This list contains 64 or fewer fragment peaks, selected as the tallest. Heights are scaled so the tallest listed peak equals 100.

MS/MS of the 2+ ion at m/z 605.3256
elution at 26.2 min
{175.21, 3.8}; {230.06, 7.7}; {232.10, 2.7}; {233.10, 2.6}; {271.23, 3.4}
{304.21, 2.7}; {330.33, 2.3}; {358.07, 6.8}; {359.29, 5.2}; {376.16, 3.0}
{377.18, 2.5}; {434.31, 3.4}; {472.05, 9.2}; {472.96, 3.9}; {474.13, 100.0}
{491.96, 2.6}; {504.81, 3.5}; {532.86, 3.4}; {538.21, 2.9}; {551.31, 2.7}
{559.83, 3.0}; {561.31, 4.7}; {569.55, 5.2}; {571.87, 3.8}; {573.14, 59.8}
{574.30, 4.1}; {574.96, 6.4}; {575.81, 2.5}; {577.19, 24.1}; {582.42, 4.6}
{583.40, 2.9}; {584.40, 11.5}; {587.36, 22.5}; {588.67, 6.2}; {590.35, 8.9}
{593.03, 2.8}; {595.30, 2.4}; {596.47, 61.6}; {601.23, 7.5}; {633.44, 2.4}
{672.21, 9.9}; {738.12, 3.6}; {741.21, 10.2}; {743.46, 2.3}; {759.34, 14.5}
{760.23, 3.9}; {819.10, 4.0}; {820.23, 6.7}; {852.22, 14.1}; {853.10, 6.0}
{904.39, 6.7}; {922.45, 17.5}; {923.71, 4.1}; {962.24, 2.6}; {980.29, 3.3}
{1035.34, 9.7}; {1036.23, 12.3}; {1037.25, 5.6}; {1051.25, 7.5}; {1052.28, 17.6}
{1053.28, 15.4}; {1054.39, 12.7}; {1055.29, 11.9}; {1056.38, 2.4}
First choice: (tmt)-QNEASYLR
Probability correct: 0.99
Modified residues: a TMT 6/10/11-plex tag on the N-terminus
Theoretical neutral mass: 1208.6352 Da
Precursor mass error: +1.2 ppm
Matched intensity: 41%
Cleavages seen: 7 of 7
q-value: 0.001
Neutral mass: 1208.637 Da
Order taken from the database: none
Assigned peaks:
538.21: y4
738.12: y6 +EA
852.22: y7 +N
358.07: b1 +(tmt)-Q
472.05: b2 +N
601.23: b3 +E
672.21: b4 +A
759.34: b5 +S
922.45: b6 +Y
1035.34: b7 +L
584.40: b3-NH3
741.21: b5-H2O
904.39: b6-H2O
573.14: a3
596.47: p-H2O(2+)
472.96: b2 13C
760.23: b5 13C
853.10: y7 13C

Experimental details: Species listed for the study: Homo sapiens and Mus musculus. Experimental condition: material: hippocampus; tmt channels: Ubqln2 knockout and wild type littermates mixed; method: TMT10-plex SPS-MS3, Orbitrap Fusion; fraction: 8. Digestion enzyme: trypsin. Fragmented using CID. Fragment masses are of low resolution, good to about 0.5 m/z.